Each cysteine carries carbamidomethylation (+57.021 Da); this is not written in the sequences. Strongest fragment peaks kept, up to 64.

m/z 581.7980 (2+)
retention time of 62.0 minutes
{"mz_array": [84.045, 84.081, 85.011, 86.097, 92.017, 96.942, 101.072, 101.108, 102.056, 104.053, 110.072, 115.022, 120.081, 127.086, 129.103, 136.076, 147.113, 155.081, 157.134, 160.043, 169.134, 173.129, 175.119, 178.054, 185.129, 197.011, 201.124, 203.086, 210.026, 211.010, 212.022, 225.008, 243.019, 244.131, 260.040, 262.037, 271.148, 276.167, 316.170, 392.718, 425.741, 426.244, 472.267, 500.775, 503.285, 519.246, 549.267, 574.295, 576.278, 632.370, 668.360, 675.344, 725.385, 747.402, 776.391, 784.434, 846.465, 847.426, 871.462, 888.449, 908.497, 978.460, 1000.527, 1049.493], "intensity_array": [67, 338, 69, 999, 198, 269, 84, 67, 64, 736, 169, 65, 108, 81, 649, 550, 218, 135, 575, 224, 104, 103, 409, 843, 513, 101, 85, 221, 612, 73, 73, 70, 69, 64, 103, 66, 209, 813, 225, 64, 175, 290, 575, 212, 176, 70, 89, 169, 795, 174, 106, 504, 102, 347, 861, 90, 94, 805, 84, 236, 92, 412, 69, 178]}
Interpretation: LAMATVGTNER, very strong
Mods: none | Formula: C47H83N15O17S | Theoretical neutral mass: 1161.5812 Da | Bond coverage: 8 of 10 | From protein: Protein numb (numb, P16554) | Residues the ladder does not order: T8-E10
Marked peaks:
175.119: y1
519.246: y4
576.278: y5
675.344: y6
776.391: y7
847.426: y8
978.460: y9
1049.493: y10
185.129: b2
316.170: b3
157.134: a2
173.129: internal TV-CO
201.124: internal TV
203.086: internal AM
84.045: immonium E-H2O
86.097: immonium L/I
102.056: immonium E
104.053: immonium M
Apparently also in the isolation window: YGPVDKLDTR/2 at m/z 582.31, with y2 276.167, y5 632.370, y6 747.402, y7 846.465, b8 888.449

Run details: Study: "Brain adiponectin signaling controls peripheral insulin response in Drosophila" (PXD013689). organism=Drosophila melanogaster. Sample details: material: whole larvae lysate; extract: anti-Myc immunoprecipitation. The peptides result from digestion with trypsin. Mass spectrometer used: Q Exactive.